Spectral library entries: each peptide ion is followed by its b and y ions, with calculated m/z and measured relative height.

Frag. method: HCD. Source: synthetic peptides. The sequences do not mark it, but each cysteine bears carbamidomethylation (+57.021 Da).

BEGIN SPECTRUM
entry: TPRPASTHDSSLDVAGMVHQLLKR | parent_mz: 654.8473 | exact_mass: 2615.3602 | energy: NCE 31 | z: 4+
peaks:
175.119 596 = y1 / 199.108 272 = b2 / 262.153 46 = b5++ / 303.214 126 = y2 / 355.209 96 = b3 / 397.753 689 = y6++ / 416.298 169 = y3 / 424.722 182 = b8++ /
447.288 153 = y7++ / 482.236 932 = b9++ / 512.808 64 = y8++ / 523.299 48 = b5 / 525.752 315 = b10++ / 529.382 329 = y4 / 541.319 180 = y9++ / 569.268 297 = b11++ /
576.837 246 = y10++ / 590.317 44 = y16+++ / 610.331 146 = b6 / 625.810 99 = b12++ / 636.004 205 = y17+++ / 657.441 693 = y5 / 683.323 999 = b13++ / 696.669 142 = b20+++ /
711.378 607 = b7 / 722.376 77 = y20+++ / 732.857 375 = b14++ / 740.427 210 = y13++ / 768.376 147 = b15++ / 783.943 160 = y14++ / 794.500 701 = y6 / 796.887 671 = b16++ /
827.459 394 = y15++ / 848.437 99 = b8 / 884.972 391 = y16++ / 893.568 185 = y7 / 911.941 69 = b18++ / 1081.630 231 = y9 / 1152.667 195 = y10
END SPECTRUM

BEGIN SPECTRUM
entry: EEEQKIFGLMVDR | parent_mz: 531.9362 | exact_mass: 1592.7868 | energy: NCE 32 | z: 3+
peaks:
175.119 281 = y1 / 259.092 49 = b2 / 260.631 73 = y4++ / 290.146 137 = y2 / 317.173 25 = y5++ / 389.214 669 = y3 / 516.194 11 = b4 / 520.255 999 = y4 /
539.807 92 = y9++ / 603.837 14 = y10++ / 633.339 169 = y5 / 644.289 13 = b5 / 668.358 47 = y11++ / 690.360 715 = y6 / 732.879 14 = y12++ / 757.373 45 = b6 /
837.429 467 = y7 / 904.441 9 = b7 / 950.513 122 = y8 / 961.463 26 = b8 / 1078.608 23 = y9
END SPECTRUM

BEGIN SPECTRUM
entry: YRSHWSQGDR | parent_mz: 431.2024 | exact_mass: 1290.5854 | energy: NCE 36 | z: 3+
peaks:
175.119 512 = y1 / 272.635 78 = b4++ / 290.146 37 = y2 / 320.172 146 = b2 / 347.167 271 = y3 / 365.675 73 = b5++ / 407.204 113 = b3 / 409.191 73 = b6++ /
475.226 269 = y4 / 544.263 999 = b4 / 562.258 910 = y5 / 564.768 10 = y9++ / 730.342 29 = b5 / 748.337 151 = y6 / 817.374 7 = b6
END SPECTRUM

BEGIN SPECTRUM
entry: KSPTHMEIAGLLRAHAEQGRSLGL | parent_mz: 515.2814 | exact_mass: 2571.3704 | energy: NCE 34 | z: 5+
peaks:
132.102 999 = y1 / 157.097 147 = b3++ / 189.123 540 = y2 / 216.134 144 = b2 / 276.150 251 = b5++ / 341.671 43 = b6++ / 365.714 48 = y7++ / 406.192 303 = b7++ /
414.235 61 = b4 / 462.734 142 = b8++ / 465.754 41 = y9++ / 498.253 117 = b9++ / 502.613 34 = b14+++ / 526.634 65 = y15+++ / 526.763 65 = b10++ / 545.341 38 = y5 /
548.300 135 = b15+++ / 550.313 205 = y16+++ / 551.294 303 = b5 / 571.979 43 = b16+++ / 583.305 45 = b11++ / 588.008 145 = y17+++ / 602.362 808 = y6 / 614.993 82 = b17+++ /
631.022 131 = y18+++ / 639.847 73 = b12++ / 647.852 100 = y12++ / 674.702 132 = y19+++ / 676.686 178 = b19+++ / 704.394 243 = y13++ / 720.388 247 = y20+++ / 730.421 922 = y7 /
753.417 179 = b14++ / 754.071 124 = y21+++ / 760.936 112 = y14++ / 786.422 59 = y22+++ / 789.447 572 = y15++ / 824.966 694 = y16++ / 859.463 233 = y8 / 881.508 283 = y17++ /
930.500 93 = y9 / 946.029 170 = y18++ / 1011.549 101 = y19++
END SPECTRUM